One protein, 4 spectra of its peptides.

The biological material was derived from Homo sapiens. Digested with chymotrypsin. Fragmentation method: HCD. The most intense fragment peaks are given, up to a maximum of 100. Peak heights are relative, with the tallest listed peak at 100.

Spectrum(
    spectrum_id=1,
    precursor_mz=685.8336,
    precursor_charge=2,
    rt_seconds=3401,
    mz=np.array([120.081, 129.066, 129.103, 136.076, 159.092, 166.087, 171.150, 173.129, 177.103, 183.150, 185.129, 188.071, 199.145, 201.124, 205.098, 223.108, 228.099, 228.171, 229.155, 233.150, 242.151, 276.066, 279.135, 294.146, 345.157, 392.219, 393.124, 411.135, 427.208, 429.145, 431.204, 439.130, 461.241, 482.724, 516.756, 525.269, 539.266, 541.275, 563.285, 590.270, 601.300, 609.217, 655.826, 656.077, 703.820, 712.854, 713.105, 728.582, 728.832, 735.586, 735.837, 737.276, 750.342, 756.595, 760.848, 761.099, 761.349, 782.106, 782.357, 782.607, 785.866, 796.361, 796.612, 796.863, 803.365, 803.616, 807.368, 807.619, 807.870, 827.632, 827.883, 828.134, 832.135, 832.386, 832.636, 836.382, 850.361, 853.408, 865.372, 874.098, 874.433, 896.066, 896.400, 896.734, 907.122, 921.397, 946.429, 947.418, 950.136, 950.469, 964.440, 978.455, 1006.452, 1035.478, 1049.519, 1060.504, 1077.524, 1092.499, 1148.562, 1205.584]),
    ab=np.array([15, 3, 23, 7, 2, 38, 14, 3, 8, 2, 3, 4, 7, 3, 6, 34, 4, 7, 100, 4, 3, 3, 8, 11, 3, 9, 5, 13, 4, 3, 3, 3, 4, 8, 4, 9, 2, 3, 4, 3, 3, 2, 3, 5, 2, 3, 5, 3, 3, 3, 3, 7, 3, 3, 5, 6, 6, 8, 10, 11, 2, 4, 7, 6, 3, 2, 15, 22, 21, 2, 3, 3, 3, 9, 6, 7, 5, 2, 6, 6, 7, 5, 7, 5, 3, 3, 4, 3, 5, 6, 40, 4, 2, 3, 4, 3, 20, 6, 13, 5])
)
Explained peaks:
ion	m/z
imm(F)	120.08
imm(Y)	136.08
y1	166.09
y2-18	205.10
y2	223.11
b2	228.17
int IAG	242.15
y3	294.15
b9^2	482.72
b10^2	539.27
b5	563.29
b8	836.38
b9-18	946.43
b9-17	947.42
b9	964.44
b10-17	1060.50
b10	1077.52
b11	1148.56
b12	1205.58
Possible sequences:
1. VKYGDSGEQIAGF (prob. 0.99)

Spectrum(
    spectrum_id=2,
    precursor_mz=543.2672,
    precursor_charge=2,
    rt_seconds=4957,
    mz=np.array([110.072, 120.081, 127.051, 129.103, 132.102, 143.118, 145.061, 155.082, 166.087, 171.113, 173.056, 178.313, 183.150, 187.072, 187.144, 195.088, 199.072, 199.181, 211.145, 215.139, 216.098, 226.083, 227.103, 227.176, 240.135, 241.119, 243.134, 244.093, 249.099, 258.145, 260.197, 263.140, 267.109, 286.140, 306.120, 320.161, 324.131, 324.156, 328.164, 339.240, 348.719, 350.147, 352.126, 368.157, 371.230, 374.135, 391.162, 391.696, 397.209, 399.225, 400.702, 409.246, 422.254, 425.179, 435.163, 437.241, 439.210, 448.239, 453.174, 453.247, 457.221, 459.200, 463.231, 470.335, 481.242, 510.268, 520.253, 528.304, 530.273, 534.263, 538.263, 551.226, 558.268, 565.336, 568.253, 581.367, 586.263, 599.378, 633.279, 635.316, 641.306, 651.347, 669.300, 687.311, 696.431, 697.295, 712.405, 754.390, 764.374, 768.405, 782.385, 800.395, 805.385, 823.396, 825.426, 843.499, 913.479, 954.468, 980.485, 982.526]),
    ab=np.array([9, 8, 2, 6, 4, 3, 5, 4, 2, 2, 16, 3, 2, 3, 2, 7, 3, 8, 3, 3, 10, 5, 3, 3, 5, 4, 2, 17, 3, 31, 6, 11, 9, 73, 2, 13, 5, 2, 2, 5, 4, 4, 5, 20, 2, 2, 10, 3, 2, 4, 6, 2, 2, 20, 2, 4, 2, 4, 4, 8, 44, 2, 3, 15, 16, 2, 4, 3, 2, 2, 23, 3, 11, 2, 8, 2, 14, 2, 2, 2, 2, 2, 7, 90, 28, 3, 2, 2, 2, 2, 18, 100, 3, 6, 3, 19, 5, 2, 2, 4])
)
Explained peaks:
ion	m/z
imm(H)	110.07
imm(F)	120.08
int GL-28	143.12
a2	145.06
int GP	155.08
y1	166.09
int GL	171.11
b2	173.06
int LT-28	187.14
int HG	195.09
int LL-28	199.18
int LT	215.14
int LL	227.18
int EH-18	249.10
a3	258.15
y2	263.14
int EH	267.11
b3	286.14
int EHG-18	306.12
y3	320.16
int EHG	324.13
int TEH-18	350.15
int TEH	368.16
a4	371.23
y7-18^2	391.70
b4	399.23
y7^2	400.70
int TEHG	425.18
y4-18	439.21
y8-18^2	448.24
y4	457.22
int LTEH	481.24
precursor-18^2	534.26
y5-18	568.25
y5	586.26
y6-18	669.30
y6	687.31
y7-18	782.39
y7	800.40
b8-18	805.39
b8	823.40
y8	913.48
Possible sequences:
1. DGLLTEHGPF (prob. 0.99)
Further peaks fit a co-eluting peptide: HSSFVPLGEL/2 at m/z 543.29, with y1 132.10, b4 459.20, y5 528.30, b5 558.27, b7 768.41, b8 825.43, b9 954.47

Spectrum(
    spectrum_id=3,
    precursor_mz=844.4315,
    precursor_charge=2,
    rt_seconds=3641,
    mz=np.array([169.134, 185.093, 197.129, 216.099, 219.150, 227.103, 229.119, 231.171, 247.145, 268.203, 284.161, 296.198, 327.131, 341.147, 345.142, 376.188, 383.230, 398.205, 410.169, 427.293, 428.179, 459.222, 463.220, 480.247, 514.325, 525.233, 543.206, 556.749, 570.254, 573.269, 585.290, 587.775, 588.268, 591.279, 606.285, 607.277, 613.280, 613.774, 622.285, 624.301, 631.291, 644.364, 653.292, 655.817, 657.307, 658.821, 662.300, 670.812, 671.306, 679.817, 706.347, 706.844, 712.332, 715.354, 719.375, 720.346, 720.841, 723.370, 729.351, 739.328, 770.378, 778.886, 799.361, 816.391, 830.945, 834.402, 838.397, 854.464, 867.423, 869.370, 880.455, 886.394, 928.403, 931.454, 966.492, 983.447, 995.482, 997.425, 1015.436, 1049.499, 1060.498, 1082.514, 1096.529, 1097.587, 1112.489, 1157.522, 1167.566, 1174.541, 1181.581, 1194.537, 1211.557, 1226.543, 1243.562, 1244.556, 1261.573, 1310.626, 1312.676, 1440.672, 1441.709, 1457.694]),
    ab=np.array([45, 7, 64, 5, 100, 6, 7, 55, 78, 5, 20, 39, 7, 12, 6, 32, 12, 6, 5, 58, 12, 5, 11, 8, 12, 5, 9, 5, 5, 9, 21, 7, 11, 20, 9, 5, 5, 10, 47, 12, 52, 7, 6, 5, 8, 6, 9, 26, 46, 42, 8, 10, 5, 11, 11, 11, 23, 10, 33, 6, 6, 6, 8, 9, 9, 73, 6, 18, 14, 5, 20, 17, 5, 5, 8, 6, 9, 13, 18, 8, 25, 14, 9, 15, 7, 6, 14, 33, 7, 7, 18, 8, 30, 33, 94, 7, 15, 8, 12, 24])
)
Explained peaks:
ion	m/z
int PV-28	169.13
int SP	185.09
int PV	197.13
int SQ	216.10
a2	219.15
int PE	227.10
int VE	229.12
y2	231.17
b2	247.15
int SPV	284.16
int PVV	296.20
int ESQ-18	327.13
int PEN	341.15
int ESQ	345.14
b3	376.19
int SPVV	383.23
int NSPV	398.21
y4	427.29
int PENS	428.18
int SQKD	459.22
b4	463.22
y5	514.33
int PENSP	525.23
b5-18	573.27
b10^2	587.78
b5	591.28
b11-18^2	622.29
int PENSPV	624.30
b11^2	631.29
b12-18^2	670.81
b12-17^2	671.31
b12^2	679.82
b6	719.38
b13-18^2	720.35
b13-17^2	720.84
b13^2	729.35
b14-17^2	770.38
b14^2	778.89
b7-18	816.39
b7	834.40
y8	854.46
b8	931.45
b9	1060.50
y10	1097.59
b10-17	1157.52
b10	1174.54
b11-18	1243.56
b11-17	1244.56
b11	1261.57
y12	1312.68
b13-17	1440.67
y13	1441.71
b13	1457.69
Possible sequences:
1. FVESQKDPENSPVVL (prob. 0.99)

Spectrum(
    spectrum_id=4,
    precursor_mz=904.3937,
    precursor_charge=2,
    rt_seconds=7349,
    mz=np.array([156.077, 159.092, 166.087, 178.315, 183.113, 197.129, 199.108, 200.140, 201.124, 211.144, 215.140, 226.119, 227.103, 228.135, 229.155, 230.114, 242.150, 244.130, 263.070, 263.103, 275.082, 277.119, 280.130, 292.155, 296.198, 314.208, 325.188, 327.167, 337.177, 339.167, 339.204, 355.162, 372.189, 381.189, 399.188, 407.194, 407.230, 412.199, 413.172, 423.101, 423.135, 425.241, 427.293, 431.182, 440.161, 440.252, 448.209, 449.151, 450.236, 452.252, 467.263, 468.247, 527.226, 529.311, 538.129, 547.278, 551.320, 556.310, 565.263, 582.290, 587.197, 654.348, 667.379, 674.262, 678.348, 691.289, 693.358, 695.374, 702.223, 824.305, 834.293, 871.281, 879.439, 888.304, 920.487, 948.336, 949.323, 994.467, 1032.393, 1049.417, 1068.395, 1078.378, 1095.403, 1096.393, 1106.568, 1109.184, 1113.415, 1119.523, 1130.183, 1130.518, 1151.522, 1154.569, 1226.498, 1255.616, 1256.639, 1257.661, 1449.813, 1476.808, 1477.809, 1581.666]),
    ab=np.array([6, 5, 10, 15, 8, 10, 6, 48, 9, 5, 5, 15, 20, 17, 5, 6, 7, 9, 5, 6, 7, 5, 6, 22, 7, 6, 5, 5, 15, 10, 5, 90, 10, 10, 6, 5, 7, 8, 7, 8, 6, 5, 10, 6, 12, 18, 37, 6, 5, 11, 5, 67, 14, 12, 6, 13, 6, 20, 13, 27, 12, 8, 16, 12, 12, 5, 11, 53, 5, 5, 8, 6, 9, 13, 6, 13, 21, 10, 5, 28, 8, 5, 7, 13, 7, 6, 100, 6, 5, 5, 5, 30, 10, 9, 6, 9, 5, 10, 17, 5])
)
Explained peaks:
ion	m/z
imm(W)	159.09
y1	166.09
a2	200.14
b2	228.14
y2-17	263.10
y2	280.13
b3	325.19
int QLP	339.20
int PEQ	355.16
int PQW	412.20
int DM(ox)C(cam)	423.10
y3-17	423.14
y3	440.16
int WDM(ox)	449.15
int QLPQ	467.26
int IPEQ	468.25
int PQWD	527.23
b5-17	565.26
b5	582.29
y4	587.20
a6	667.38
int PQWDM(ox)	674.26
b6-17	678.35
int PEQLPQ	693.36
b6	695.37
y5	702.22
y6-64	824.31
int PQWDM(ox)C(cam)	834.29
y6-17	871.28
y6	888.30
b8	920.49
y8-64	1049.42
y8-18	1095.40
y8-17	1096.39
b9	1106.57
y8	1113.42
y9	1226.50
Possible sequences:
1. NIPEQLPQWDM(ox)C(cam)NF (prob. 0.99)

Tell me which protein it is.
Lysosomal protective protein (CTSA, P10619).

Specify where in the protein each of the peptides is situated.
FVESQKDPENSPVVL (66-80), DGLLTEHGPF (92-101), NIPEQLPQWDMCNF (351-364), VKYGDSGEQIAGF (428-440).

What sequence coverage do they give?
They cover 52 of 480 residues (11%).